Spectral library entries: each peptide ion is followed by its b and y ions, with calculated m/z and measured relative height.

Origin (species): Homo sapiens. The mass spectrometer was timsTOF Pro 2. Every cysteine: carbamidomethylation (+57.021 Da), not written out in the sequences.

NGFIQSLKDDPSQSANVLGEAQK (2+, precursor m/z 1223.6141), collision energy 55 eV
Mz 275.171 Int 0.27 y2
Mz 319.140 Int 0.57 b3
Mz 346.208 Int 0.23 y3
Mz 432.224 Int 0.54 b4
Mz 475.251 Int 0.37 y4
Mz 532.273 Int 0.63 y5
Mz 560.283 Int 0.36 b5
Mz 645.357 Int 1.00 y6
Mz 647.315 Int 0.55 b6
Mz 744.425 Int 0.17 y7
Mz 760.399 Int 0.27 b7
Mz 858.468 Int 0.39 y8
Mz 888.494 Int 0.23 b8
Mz 929.505 Int 0.36 y9
Mz 1003.521 Int 0.45 b9
Mz 1016.537 Int 0.34 y10
Mz 1118.548 Int 0.51 b10
Mz 1144.596 Int 0.14 y11
Mz 1215.600 Int 0.46 b11
Mz 1231.628 Int 0.11 y12
Mz 1328.680 Int 0.25 y13
Mz 1430.691 Int 0.13 b13
Mz 1443.707 Int 0.13 y14
Mz 1558.734 Int 0.14 y15
Mz 1588.760 Int 0.33 b15
Mz 1686.829 Int 0.46 y16

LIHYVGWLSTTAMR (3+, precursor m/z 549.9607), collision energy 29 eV
Mz 377.197 Int 0.50 y3
Mz 478.244 Int 0.21 y4
Mz 527.298 Int 0.72 b4
Mz 579.292 Int 0.61 y5
Mz 626.366 Int 0.57 b5
Mz 666.324 Int 1.00 y6
Mz 683.388 Int 0.39 b6
Mz 779.408 Int 0.50 y7
Mz 869.467 Int 0.06 b7
Mz 982.551 Int 0.28 b8
Mz 1069.583 Int 0.35 b9

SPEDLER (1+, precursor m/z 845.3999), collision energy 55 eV
Mz 304.162 Int 0.87 y2
Mz 314.135 Int 0.85 b3
Mz 417.246 Int 1.00 y3
Mz 429.162 Int 0.76 b4
Mz 532.273 Int 0.82 y4
Mz 542.246 Int 0.76 b5
Mz 661.315 Int 0.54 y5
Mz 671.288 Int 0.49 b6

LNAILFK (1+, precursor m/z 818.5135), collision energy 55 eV
Mz 228.134 Int 1.00 b2
Mz 294.181 Int 0.76 y2
Mz 299.171 Int 0.60 b3
Mz 407.265 Int 0.38 y3
Mz 412.255 Int 0.85 b4
Mz 520.349 Int 0.38 y4
Mz 525.340 Int 0.39 b5
Mz 591.386 Int 0.63 y5
Mz 705.429 Int 0.40 y6

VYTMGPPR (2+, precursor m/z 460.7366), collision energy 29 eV
Mz 369.224 Int 0.29 y3
Mz 426.246 Int 0.32 y4
Mz 552.249 Int 0.18 b5
Mz 557.286 Int 0.47 y5
Mz 658.334 Int 1.00 y6
Mz 821.397 Int 0.27 y7

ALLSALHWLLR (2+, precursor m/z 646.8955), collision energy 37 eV
Mz 288.203 Int 0.32 y2
Mz 385.245 Int 0.65 b4
Mz 401.287 Int 0.51 y3
Mz 456.282 Int 0.35 b5
Mz 587.366 Int 0.42 y4
Mz 706.425 Int 0.32 b7
Mz 724.425 Int 1.00 y5
Mz 837.509 Int 0.47 y6
Mz 892.504 Int 0.38 b8
Mz 908.547 Int 0.10 y7
Mz 995.578 Int 0.74 y8
Mz 1108.663 Int 0.39 y9
Mz 1118.672 Int 0.21 b10

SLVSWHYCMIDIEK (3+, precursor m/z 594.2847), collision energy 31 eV
Mz 604.776 Int 0.66 y9^2
Mz 617.350 Int 0.41 y5
Mz 741.331 Int 0.69 y11^2
Mz 790.865 Int 1.00 y12^2
Mz 908.422 Int 0.48 y7
Mz 1071.485 Int 0.56 y8

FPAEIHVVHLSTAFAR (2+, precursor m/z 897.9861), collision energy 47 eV
Mz 316.166 Int 0.74 b3
Mz 445.208 Int 0.54 b4
Mz 558.292 Int 0.48 b5
Mz 652.341 Int 0.56 y6
Mz 695.351 Int 0.77 b6
Mz 765.425 Int 0.81 y7
Mz 794.420 Int 0.73 b7
Mz 893.488 Int 0.75 b8
Mz 902.484 Int 0.41 y8
Mz 1001.553 Int 1.00 y9
Mz 1030.547 Int 0.44 b9
Mz 1100.621 Int 0.73 y10
Mz 1143.631 Int 0.43 b10
Mz 1237.680 Int 0.35 y11
Mz 1350.764 Int 0.53 y12
Mz 1550.844 Int 0.50 y14

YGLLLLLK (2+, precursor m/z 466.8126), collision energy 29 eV
Mz 334.176 Int 0.68 b3
Mz 373.281 Int 1.00 y3
Mz 447.260 Int 0.14 b4
Mz 486.365 Int 0.38 y4
Mz 560.344 Int 0.32 b5
Mz 599.449 Int 0.61 y5
Mz 712.533 Int 0.32 y6
Mz 769.555 Int 0.72 y7

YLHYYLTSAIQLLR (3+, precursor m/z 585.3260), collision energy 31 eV
Mz 370.674 Int 0.98 b5^2
Mz 401.287 Int 0.48 y3
Mz 529.346 Int 0.69 y4
Mz 577.277 Int 0.68 b4
Mz 642.430 Int 0.67 y5
Mz 713.467 Int 0.65 y6
Mz 740.340 Int 1.00 b5
Mz 800.499 Int 0.88 y7
Mz 853.424 Int 0.13 b6
Mz 901.547 Int 0.89 y8
Mz 954.472 Int 0.53 b7